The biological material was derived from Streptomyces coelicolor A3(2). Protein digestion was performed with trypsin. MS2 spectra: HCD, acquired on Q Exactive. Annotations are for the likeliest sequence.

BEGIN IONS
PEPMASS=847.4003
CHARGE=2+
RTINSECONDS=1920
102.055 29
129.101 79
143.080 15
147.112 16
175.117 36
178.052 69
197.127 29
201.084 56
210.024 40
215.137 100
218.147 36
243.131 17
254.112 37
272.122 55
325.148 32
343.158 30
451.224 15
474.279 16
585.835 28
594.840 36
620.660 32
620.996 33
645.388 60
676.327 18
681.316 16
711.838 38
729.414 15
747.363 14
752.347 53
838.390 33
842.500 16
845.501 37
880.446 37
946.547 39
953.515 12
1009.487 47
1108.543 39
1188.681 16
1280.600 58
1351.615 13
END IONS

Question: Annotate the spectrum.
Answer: 175.117 y1 +R, 451.224 y3 +FQ(deam), 681.316 y5 +TE, 752.347 y6 +A, 880.446 y7 +K, 1009.487 y8 +E, 1108.543 y9 +V, 1280.600 y11 +GD, 1351.615 y12 +A, 676.327 y12++, 711.838 y13++ +A, 747.363 y14++ +A, 201.084 b2 +EA, 272.122 b3 +A, 343.158 b4 +A, 254.112 b3-H2O, 325.148 b4-H2O, 102.055 a1, 838.390 p-H2O++, 143.080 int. AA

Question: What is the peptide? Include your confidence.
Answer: EAAAAGDVEKATEFQ(deam)R (98%)

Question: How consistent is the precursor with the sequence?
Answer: The error is -5.6 ppm relative to the theoretical m/z of 847.4050.

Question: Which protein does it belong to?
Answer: Small ribosomal subunit protein bS20 (rpsT, Q9RDM3), residues 37 to 52.

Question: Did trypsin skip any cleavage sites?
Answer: 1 in total, after K10.

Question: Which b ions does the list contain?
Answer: b2, b3 and b4.